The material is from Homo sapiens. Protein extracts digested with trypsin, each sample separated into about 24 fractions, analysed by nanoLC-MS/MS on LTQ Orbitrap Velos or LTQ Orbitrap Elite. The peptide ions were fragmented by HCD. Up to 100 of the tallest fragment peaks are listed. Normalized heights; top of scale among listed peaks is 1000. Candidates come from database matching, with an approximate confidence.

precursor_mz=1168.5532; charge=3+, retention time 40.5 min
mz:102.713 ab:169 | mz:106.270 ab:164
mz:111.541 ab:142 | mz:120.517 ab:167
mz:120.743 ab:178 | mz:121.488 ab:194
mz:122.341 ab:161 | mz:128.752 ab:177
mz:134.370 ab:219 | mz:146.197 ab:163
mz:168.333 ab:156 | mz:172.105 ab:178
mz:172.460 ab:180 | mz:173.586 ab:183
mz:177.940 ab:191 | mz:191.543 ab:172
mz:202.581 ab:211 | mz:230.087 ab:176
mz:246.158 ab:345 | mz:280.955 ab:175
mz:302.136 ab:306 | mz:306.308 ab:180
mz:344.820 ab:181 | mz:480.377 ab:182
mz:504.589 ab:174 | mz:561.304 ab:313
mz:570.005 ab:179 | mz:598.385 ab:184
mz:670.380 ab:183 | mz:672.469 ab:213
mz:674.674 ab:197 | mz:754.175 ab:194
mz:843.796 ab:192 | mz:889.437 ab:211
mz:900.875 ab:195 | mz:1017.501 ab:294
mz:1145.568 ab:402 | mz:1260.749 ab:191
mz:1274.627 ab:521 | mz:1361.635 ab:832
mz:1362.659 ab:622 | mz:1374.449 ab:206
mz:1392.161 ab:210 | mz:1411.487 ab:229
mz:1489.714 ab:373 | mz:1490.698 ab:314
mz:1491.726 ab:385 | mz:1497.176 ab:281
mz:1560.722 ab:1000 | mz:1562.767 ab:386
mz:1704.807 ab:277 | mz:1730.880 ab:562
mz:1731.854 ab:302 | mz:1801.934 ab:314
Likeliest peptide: TAEVENAKC(+57.02)QNSKLEAAVAQSEQQGEAALSDAR (0.90)
Mods: carbamidomethylation on C9 | Molecular formula: C141H235N45O57S | Bonds covered: 10 of 32 | Neutral mass: 3502.638 Da | Residues whose order the peaks leave open: T1-E3, V4-V18, G25-A28, L29-D31, A32-R33
Peak identities:
y2	246.158
b3	302.136
y5	561.304
y9	889.437
y10	1017.501
y11	1145.568
y12	1274.627
y13	1361.635
b26-H2O++	1392.161
y14	1489.714
y15	1560.722